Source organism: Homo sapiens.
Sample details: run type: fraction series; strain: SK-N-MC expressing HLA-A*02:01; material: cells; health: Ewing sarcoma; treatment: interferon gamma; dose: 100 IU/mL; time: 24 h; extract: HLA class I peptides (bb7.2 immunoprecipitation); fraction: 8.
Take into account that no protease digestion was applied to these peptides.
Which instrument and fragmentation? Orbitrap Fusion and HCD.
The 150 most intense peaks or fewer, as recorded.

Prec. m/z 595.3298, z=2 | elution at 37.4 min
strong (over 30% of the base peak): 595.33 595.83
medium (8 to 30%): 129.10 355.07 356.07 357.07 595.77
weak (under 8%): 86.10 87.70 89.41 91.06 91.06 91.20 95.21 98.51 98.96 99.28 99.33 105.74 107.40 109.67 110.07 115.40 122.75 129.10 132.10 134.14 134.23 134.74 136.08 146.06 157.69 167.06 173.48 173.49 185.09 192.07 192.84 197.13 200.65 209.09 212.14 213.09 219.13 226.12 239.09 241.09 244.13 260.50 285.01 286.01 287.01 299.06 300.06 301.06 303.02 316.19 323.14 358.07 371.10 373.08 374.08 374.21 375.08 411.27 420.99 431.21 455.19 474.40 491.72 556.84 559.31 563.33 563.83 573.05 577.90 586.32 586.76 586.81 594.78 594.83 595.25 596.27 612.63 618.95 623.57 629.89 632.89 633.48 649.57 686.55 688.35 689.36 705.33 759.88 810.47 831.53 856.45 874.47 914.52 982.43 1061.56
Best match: KM(+15.99)LIEKDPSL
Estimated probability: 0.90
Other candidates: none
Modified residues: oxidation on M2
Formula: C52H92N12O17S
Precursor mass error: +2.2 ppm
Explained intensity: 46%
Protein's organism: Homo sapiens
Observed mass: 1188.645 Da
Peaks accounted for: immonium L/I at 86.10 | y1+ at 132.10 | b2-CH4SO+ at 212.14 | y2+ at 219.13 | y3+ at 316.19 | y4+ at 431.21 | y5+ at 559.31 | precursor-CH4SO++ at 563.33 | precursor-CH4SO++ isotope at 563.83 | precursor-H2O++ at 586.32 | precursor-NH3++ at 586.81 | precursor++ at 595.33 | precursor++ isotope at 595.83 | y6+ at 688.35 | y6+ isotope at 689.36 | b7-CH4SO+ at 810.47 | b7-H2O+ at 856.45 | b7+ at 874.47 | y8+ at 914.52 | y9+ at 1061.56